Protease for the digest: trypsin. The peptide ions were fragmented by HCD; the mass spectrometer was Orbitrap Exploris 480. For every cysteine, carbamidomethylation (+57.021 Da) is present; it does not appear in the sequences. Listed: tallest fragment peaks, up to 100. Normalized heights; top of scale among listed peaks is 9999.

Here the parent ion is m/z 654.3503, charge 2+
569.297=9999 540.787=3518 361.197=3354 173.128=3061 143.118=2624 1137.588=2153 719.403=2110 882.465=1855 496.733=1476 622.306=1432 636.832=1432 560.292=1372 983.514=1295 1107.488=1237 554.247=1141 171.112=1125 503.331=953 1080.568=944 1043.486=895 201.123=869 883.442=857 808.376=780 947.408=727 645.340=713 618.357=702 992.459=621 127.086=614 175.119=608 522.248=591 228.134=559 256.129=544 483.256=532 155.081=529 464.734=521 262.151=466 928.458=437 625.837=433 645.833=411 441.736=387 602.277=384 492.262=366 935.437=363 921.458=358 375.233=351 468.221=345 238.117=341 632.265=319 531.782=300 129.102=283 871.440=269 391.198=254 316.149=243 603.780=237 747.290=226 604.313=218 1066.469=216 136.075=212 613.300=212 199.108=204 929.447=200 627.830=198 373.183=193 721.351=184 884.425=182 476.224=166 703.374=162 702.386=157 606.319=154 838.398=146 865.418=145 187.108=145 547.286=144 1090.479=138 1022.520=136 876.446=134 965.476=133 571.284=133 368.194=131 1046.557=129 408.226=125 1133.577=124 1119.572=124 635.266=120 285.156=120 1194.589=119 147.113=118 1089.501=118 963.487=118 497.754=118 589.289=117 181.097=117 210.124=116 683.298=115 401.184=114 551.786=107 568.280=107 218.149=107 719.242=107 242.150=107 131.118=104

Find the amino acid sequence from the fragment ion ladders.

Precursor (2+) at m/z 654.3503: neutral mass 1306.686 Da.

The y-ion series, read from the C-terminus, with a start of 19.018 (water plus a proton):
y1 175.119: +156.101 = R
y2 262.151: +87.032 = S
y3 375.233: +113.082 = L/I
y4 503.331: +128.098 = K
y5 618.357: +115.026 = D
y6 719.403: +101.046 = T
y7 882.465: +163.062 = Y
y8 983.514: +101.049 = T
y9 1080.568: +97.054 = P
y10 1137.588: +57.020 = G
Delta mass, final y ion to intact peptide (MH+): 170.11 = a mass that would fit A + V, or G + L/I

From a start of one proton (1.007), the b ions read from the N-terminal end:
b2 171.112: +170.105 = a mass that would fit A + V, or G + L/I
b3 228.134: +57.022 = G
b(n) 1046.557: +818.423 = residues left unassigned
b(n) 1133.577: +87.020 = S
Gap from the last b ion to MH+ - H2O: 156.11 = R

Putting the steps together: [gap 170.105]GPTYTDKLSR. This is not a full sequence. I and L are not distinguished.

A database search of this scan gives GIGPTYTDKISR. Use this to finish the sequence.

- GI: calculated 170.106, observed 170.105
Its calculated mass is 1306.688 Da, and the precursor gives 1306.686.

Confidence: almost certain, 99%
Peak assignments: int(GP-CO) = 127.086 | Imm-Y = 136.075 | a2 = 143.118 | int(GP) = 155.081 | b2 = 171.112 | int(IS-CO) = 173.128 | y1 = 175.119 | int(PT-H2O) = 181.097 | int(PT) = 199.108 | int(IS) = 201.123 | b3-H2O = 210.124 | b3 = 228.134 | int(GPT-H2O) = 238.117 | int(GPT) = 256.129 | y2 = 262.151 | y3 = 375.233 | b5-H2O = 408.226 | y7^2+ = 441.736 | y8-H2O^2+ = 483.256 | y8^2+ = 492.262 | y4 = 503.331 | y9-H2O^2+ = 531.782 | y9^2+ = 540.787 | y10-H2O^2+ = 560.292 | y10^2+ = 569.297 | b6-H2O = 571.284 | y5 = 618.357 | y11^2+ = 625.837 | precursor-H2O^2+ = 645.340 | precursor-NH3^2+ = 645.833 | y6 = 719.403 | y7 = 882.465 | y8 = 983.514 | b10 = 1046.557 | y9 = 1080.568 | y10-H2O = 1119.572 | b11 = 1133.577 | y10 = 1137.588
Another precursor seems to contribute: IGNTLSDSGTVSR (2+, m/z 653.83): b3 = 285.156 | y6 = 606.319 | y7 = 721.351 | y8 = 808.376 | y9 = 921.458